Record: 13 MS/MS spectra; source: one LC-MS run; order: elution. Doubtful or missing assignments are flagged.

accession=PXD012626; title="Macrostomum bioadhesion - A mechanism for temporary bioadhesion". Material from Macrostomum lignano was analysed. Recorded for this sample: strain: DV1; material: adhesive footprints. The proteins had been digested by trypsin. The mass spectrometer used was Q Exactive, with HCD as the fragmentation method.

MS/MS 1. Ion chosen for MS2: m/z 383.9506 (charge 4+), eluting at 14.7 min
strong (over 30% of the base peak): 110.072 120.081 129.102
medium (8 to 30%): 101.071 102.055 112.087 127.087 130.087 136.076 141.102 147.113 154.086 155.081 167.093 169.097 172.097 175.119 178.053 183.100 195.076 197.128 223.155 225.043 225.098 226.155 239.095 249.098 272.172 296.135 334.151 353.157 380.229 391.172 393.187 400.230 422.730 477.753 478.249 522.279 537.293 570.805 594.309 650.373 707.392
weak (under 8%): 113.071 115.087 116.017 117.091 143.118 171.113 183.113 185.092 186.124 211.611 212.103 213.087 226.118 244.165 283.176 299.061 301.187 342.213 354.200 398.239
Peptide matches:
1) SHAPPAQHIH[Carbamidomethyl]QPR (prob. 0.70)
2) SHAPPAQH[Carbamidomethyl]IHQPR (prob. 0.05)
The doubt is over which residue is modified.
Fragment annotation, assuming the first:
y1: 175.119
y2: 272.172
y3: 400.230
y4: 594.309
y5: 707.392
y5++: 354.200
y6++: 422.730
y8++: 522.279
y9++: 570.805
b2: 225.098
b3: 296.135
b4: 393.187
y7-NH3++: 478.249
Imm-Q: 101.071
Imm-H: 110.072
Imm-R-NH3: 112.087

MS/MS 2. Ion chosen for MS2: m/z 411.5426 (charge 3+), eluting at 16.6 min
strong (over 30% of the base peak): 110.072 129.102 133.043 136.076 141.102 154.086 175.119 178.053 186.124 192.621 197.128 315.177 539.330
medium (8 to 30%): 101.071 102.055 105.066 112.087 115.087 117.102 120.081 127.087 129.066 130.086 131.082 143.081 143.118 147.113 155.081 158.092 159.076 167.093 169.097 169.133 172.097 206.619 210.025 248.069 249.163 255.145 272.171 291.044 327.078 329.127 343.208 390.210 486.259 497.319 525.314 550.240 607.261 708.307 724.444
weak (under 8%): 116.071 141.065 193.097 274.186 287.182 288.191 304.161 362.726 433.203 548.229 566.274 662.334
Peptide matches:
1) [Carbamidomethyl]-RTPITGC[Carbamidomethyl]NTR (prob. 0.65)
Fragment annotation:
y1: 175.119
y3: 390.210
y4: 550.240
y5: 607.261
y6: 708.307
b2: 315.177
b2++: 158.092
b3++: 206.619
b4: 525.314
a2: 287.182
a4: 497.319
Imm-R-NH3: 112.087
Imm-C(cam): 133.043

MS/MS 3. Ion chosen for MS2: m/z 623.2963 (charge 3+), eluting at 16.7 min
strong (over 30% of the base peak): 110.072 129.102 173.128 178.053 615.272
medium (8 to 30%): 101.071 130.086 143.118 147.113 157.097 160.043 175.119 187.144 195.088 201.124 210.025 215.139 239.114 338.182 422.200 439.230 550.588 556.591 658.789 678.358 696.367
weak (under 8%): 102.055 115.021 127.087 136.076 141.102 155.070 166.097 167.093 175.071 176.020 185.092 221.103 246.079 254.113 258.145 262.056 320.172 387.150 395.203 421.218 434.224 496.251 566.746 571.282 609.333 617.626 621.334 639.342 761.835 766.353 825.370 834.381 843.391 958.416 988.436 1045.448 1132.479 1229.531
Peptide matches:
1) TVHTLSPSSDSQH[Carbamidomethyl]GTEK (prob. 0.60)
Fragment annotation:
y1: 147.113
y4: 434.224
y7: 843.391
y7++: 422.200
y8: 958.416
y9: 1045.448
y10: 1132.479
y10++: 566.746
y11: 1229.531
y11++: 615.272
y12++: 658.789
y15++: 834.381
y15+++: 556.591
b2: 201.124
b3: 338.182
b4: 439.230
b6: 639.342
b6++: 320.172
y1-H2O: 129.102
y1-NH3: 130.086
y2-H2O: 258.145
b4-H2O: 421.218
b6-H2O: 621.334
a2: 173.128
parent-NH3+++: 617.626
internal-SP-CO: 157.097
internal-SS: 175.071
internal-SP: 185.092
internal-TL-CO: 187.144
internal-TL: 215.139
internal-HT-H2O: 221.103
internal-HT: 239.114
internal-PSSD: 387.150
Imm-Q: 101.071
Imm-E: 102.055
Imm-H: 110.072

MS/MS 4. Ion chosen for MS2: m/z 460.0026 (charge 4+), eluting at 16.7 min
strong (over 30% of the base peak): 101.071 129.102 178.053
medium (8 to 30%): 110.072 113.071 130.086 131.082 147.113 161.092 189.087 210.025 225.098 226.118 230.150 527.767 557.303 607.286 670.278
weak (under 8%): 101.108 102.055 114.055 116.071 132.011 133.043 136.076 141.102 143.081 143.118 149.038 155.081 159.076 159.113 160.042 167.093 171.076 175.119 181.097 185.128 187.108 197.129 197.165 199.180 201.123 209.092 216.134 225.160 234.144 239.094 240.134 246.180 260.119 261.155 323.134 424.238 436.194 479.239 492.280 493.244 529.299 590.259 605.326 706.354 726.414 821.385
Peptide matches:
1) KLIADNKPSAH[Carbamidomethyl]GATAASK (prob. 0.35)
Fragment annotation:
y1: 147.113
y2: 234.144
y7: 605.326
y10++: 479.239
y11++: 527.767
y14++: 706.354
y1-H2O: 129.102
y1-NH3: 130.086
y2-H2O: 216.134
b2-NH3: 225.160
a1: 101.108
Imm-H: 110.072

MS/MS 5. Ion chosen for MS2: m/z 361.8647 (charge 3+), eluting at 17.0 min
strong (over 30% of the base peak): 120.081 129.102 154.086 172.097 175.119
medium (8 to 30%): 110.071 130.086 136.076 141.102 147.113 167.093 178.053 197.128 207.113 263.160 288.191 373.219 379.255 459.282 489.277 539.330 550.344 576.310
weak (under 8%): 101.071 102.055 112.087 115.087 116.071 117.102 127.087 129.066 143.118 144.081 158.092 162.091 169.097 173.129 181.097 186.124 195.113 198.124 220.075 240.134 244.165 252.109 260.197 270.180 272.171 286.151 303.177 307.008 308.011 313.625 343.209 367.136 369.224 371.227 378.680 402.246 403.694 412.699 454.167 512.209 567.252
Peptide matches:
1) H[Carbamidomethyl]GDSLKEIK (prob. 0.25)
2) [Carbamidomethyl]-HGDSLKEIK (prob. 0.15)
The doubt is over which residue is modified.
Fragment annotation, assuming the first:
y1: 147.113
y2: 260.197
b2: 252.109
b3: 367.136
b4: 454.167
b5: 567.252
b7++: 412.699
y1-H2O: 129.102
y1-NH3: 130.086
y3-H2O: 371.227
b7-H2O++: 403.694
a1: 167.093
Imm-E: 102.055
Imm-H: 110.071

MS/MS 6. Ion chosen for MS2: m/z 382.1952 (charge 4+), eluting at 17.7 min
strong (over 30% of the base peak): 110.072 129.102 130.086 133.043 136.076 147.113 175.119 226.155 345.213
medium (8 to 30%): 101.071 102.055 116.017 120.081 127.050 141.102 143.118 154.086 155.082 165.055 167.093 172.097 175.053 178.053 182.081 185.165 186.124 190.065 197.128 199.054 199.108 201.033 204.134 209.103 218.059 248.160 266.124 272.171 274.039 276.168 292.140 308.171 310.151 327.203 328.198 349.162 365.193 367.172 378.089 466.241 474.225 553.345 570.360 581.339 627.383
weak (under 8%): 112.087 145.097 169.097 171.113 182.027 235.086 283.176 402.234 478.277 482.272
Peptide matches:
1) TAH[Carbamidomethyl]VIC[Carbamidomethyl]GC[Carbamidomethyl]PKPTK (prob. 0.50)
2) [Carbamidomethyl]-TAHVIC[Carbamidomethyl]GC[Carbamidomethyl]PKPTK (prob. 0.20)
The doubt is over which residue is modified.
Fragment annotation, assuming the first:
y1: 147.113
y2: 248.160
y3: 345.213
y5: 570.360
y8++: 474.225
b3: 367.172
b4: 466.241
y1-H2O: 129.102
y1-NH3: 130.086
y3-H2O: 327.203
b2-H2O: 155.082
b3-H2O: 349.162
a2: 145.097
internal-AH[Carbamidomethyl]V: 365.193
internal-C[Carbamidomethyl]GC[Carbamidomethyl]: 378.089
internal-AH[Carbamidomethyl]VI: 478.277
Imm-H: 110.072
Imm-C(cam): 133.043

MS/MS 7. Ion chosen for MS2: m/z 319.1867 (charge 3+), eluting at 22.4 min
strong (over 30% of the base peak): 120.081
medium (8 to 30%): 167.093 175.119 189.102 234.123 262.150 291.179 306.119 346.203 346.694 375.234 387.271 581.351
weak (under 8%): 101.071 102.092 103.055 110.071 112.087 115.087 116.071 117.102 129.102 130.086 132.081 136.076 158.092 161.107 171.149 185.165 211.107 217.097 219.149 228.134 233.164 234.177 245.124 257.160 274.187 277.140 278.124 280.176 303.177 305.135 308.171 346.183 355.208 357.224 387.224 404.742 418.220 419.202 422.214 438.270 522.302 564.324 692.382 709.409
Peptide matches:
1) FVQH[Carbamidomethyl]IVR (prob. 0.90)
Elemental formula: C44H70N14O10; Error: -1.7 ppm
Fragment annotation:
y1: 175.119
y2: 274.187
y3: 387.271
y4: 581.351
y4++: 291.179
y5: 709.409
y5++: 355.208
y6++: 404.742
y1-NH3: 158.092
y2-NH3: 257.160
y4-NH3: 564.324
y5-NH3: 692.382
y5-NH3++: 346.694
a2: 219.149
internal-VQ: 228.134
internal-H[Carbamidomethyl]I-CO: 280.176
internal-H[Carbamidomethyl]I: 308.171
internal-VQH[Carbamidomethyl]: 422.214
Imm-Q: 101.071
Imm-H: 110.071
Imm-R-NH3: 112.087
Imm-F: 120.081

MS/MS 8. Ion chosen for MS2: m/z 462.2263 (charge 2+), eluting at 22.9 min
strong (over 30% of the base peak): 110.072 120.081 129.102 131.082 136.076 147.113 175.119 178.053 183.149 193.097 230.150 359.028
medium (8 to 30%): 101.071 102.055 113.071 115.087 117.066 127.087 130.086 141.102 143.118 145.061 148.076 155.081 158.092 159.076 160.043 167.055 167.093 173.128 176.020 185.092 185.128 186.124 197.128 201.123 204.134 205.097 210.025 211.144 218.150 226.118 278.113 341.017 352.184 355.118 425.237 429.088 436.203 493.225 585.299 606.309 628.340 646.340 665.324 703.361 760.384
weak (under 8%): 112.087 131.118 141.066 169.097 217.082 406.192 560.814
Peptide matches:
1) YGPLSSD[Carbamidomethyl]K (prob. 0.30)
2) [Carbamidomethyl]-YGPLSSDK (prob. 0.10)
The doubt is over which residue is modified.
Fragment annotation, assuming the first:
y1: 147.113
y3: 406.192
y4: 493.225
y5: 606.309
y6: 703.361
y6++: 352.184
y7: 760.384
y1-H2O: 129.102
y1-NH3: 130.086
a2: 193.097
Imm-Y: 136.076

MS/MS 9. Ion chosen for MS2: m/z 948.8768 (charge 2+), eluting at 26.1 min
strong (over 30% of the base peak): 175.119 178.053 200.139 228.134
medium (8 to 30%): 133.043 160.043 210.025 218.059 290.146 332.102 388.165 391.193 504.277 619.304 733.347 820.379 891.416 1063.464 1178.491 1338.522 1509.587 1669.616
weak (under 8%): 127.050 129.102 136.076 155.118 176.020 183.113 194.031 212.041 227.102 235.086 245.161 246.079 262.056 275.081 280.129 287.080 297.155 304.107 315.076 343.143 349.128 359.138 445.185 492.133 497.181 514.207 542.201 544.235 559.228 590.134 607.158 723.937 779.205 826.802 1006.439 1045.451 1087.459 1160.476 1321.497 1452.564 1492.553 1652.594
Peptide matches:
1) [Carbamidomethyl]-GLC[Carbamidomethyl]GNC[Carbamidomethyl]DGDASNDLTDR (prob. 0.70)
Fragment annotation:
y1: 175.119
y2: 290.146
y3: 391.193
y4: 504.277
y5: 619.304
y6: 733.347
y7: 820.379
y8: 891.416
y9: 1006.439
y10: 1063.464
y11: 1178.491
y12: 1338.522
y13: 1452.564
y14: 1509.587
y15: 1669.616
b2: 228.134
b3: 388.165
b4: 445.185
b5: 559.228
y10-H2O: 1045.451
y11-H2O: 1160.476
y12-NH3: 1321.497
y14-NH3: 1492.553
y15-NH3: 1652.594
y15-NH3++: 826.802
b5-NH3: 542.201
a2: 200.139
internal-C[Carbamidomethyl]G: 218.059
internal-NC[Carbamidomethyl]: 275.081
internal-C[Carbamidomethyl]GN: 332.102
internal-C[Carbamidomethyl]GNC[Carbamidomethyl]: 492.133
Imm-C(cam): 133.043

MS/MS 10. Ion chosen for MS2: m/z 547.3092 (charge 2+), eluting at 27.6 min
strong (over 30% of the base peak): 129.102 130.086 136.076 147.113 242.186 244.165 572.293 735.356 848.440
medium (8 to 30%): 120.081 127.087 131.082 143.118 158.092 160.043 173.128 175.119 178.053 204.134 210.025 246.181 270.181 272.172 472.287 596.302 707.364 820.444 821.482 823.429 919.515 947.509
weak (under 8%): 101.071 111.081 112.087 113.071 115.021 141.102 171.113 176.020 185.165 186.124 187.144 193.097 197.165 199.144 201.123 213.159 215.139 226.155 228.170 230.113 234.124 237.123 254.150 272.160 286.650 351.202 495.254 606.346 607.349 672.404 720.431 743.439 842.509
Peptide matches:
1) [Carbamidomethyl]-RPFNYIVK (prob. 0.45)
Fragment annotation:
y1: 147.113
y2: 246.181
b4: 572.293
b4++: 286.650
b5: 735.356
b6: 848.440
b7: 947.509
y1-H2O: 129.102
y1-NH3: 130.086
y2-H2O: 228.170
a5: 707.364
a6: 820.444
a7: 919.515
Imm-R-NH3: 112.087
Imm-F: 120.081
Imm-Y: 136.076

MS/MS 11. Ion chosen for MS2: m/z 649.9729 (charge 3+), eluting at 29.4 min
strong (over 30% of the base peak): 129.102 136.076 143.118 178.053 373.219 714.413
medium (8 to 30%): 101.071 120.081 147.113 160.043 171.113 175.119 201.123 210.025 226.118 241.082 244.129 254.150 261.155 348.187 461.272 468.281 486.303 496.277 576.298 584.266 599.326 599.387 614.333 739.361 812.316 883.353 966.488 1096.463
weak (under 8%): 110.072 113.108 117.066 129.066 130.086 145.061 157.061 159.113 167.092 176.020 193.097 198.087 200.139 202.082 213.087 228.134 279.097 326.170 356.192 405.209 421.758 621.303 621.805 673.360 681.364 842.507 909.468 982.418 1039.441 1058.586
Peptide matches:
1) GSAGEH[Carbamidomethyl]SEAVGGLYDISNK (prob. 0.50)
2) [Carbamidomethyl]-GSAGEHSEAVGGLYDISNK (prob. 0.10)
3) GSAGEHSE[Carbamidomethyl]AVGGLYDISNK (prob. 0.05)
4) GSAGE[Carbamidomethyl]HSEAVGGLYDISNK (prob. 0.05)
The doubt is over which residue is modified.
Fragment annotation, assuming the first:
y1: 147.113
y2: 261.155
y3: 348.187
y4: 461.272
y5: 576.298
y6: 739.361
y8: 909.468
y9: 966.488
b2: 145.061
b8: 812.316
b9: 883.353
b10: 982.418
b11: 1039.441
b12: 1096.463
y1-H2O: 129.102
y1-NH3: 130.086
y2-NH3: 244.129
b3-H2O: 198.087
a2: 117.066
internal-AVG: 228.134
Imm-H: 110.072
Imm-Y: 136.076

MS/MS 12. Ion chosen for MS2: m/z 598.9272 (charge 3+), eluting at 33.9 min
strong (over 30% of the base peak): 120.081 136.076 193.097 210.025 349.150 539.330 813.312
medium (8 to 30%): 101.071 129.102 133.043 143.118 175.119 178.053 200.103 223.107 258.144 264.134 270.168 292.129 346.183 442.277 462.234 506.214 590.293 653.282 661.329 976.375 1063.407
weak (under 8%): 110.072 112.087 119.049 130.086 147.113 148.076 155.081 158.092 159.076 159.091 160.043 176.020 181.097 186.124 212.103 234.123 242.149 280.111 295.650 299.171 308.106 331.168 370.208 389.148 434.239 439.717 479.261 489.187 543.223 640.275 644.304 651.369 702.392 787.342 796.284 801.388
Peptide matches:
1) [Carbamidomethyl]-YAGIQAASYC[Carbamidomethyl]FC[Carbamidomethyl]GNR (prob. 0.70)
Fragment annotation:
y1: 175.119
y3: 346.183
y4: 506.214
y5: 653.282
y6: 813.312
y7: 976.375
y8: 1063.407
b2: 292.129
b3: 349.150
b4: 462.234
b5: 590.293
b6: 661.329
y1-NH3: 158.092
y4-NH3: 489.187
y6-NH3: 796.284
b6-NH3: 644.304
b8-H2O: 801.388
a1: 193.097
a2: 264.134
a4: 434.239
internal-AS: 159.076
internal-QA: 200.103
internal-IQ: 242.149
internal-C[Carbamidomethyl]F-CO: 280.111
internal-GIQ: 299.171
internal-C[Carbamidomethyl]F: 308.106
internal-AGIQ: 370.208
Imm-Q: 101.071
Imm-R-NH3: 112.087
Imm-F: 120.081
Imm-C(cam): 133.043
Imm-Y: 136.076

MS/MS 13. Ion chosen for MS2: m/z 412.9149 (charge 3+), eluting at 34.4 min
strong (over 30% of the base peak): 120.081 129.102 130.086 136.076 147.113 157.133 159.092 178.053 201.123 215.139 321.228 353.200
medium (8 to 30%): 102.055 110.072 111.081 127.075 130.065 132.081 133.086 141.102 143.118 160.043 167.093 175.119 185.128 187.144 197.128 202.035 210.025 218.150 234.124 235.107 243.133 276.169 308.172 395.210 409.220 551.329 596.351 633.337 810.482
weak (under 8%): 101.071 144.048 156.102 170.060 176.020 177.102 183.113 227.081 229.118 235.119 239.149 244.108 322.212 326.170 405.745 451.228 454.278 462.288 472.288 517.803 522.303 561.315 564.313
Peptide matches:
1) AIELTIH[Carbamidomethyl]LAAK (prob. 0.70)
Fragment annotation:
y1: 147.113
y2: 218.150
y5: 596.351
y7: 810.482
y7++: 405.745
y8++: 462.288
b2: 185.128
y1-H2O: 129.102
y1-NH3: 130.086
y2-NH3: 201.123
y9-H2O++: 517.803
a2: 157.133
internal-TIH[Carbamidomethyl]: 409.220
internal-LTIH[Carbamidomethyl]: 522.303
Imm-E: 102.055
Imm-H: 110.072